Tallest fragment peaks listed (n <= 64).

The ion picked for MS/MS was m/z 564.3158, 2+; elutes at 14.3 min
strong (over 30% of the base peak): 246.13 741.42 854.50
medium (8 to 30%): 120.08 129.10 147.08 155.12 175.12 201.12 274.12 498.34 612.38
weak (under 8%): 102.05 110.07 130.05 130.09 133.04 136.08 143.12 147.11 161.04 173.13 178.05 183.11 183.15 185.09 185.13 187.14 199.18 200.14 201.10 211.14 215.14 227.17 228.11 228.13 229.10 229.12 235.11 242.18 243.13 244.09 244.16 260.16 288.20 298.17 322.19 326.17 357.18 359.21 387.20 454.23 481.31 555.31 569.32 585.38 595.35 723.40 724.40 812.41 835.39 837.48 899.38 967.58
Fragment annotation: 175.12 y1 +R | 288.20 y2 +I | 498.34 y4 +PI | 612.38 y5 +N | 741.42 y6 +E | 854.50 y7 +I | 274.12 b2 +C[+57.0215]I | 387.20 b3 +I | 481.31 y4-NH3 | 595.35 y5-NH3 | 723.40 y6-H2O | 724.40 y6-NH3 | 837.48 y7-NH3 | 133.04 a1 | 246.13 a2 | 359.21 a3 | 555.31 parent-H2O²⁺ | 183.15 internal-PI-CO | 199.18 internal-II-CO | 211.14 internal-PI | 215.14 internal-IE-CO | 227.17 internal-II | 243.13 internal-IE | 244.09 internal-EN | 357.18 internal-IEN | 454.23 internal-IENP | 102.05 imm(E)
Top candidate: C[+57.0215]IIENPIIR
Confidence in the match: 0.99
Modifications: carbamidomethylation on C1; Molecular formula: C49H86N14O14S; Calculated monoisotopic mass: 1126.6169 Da; Mass error: +0.2 ppm; Backbone bonds with an ion: 6 of 8; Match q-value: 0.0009; Protein: Major vault protein beta (mvpB, P54659); Residues: 63-71; Species: Dictyostelium discoideum; Order taken from the database: C1-I2, P6-I7

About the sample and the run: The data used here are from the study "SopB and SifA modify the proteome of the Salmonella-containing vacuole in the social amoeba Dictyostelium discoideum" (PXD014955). Species listed for the study: Dictyostelium discoideum and Salmonella enterica subsp. enterica serovar Typhimurium str. 14028S. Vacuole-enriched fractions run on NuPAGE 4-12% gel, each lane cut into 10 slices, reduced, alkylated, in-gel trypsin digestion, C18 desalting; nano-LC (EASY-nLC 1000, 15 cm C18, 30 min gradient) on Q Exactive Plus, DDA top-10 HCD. The sample: fraction: gel slice 3. Proteins were cut into peptides with trypsin. Fragmentation was carried out by HCD.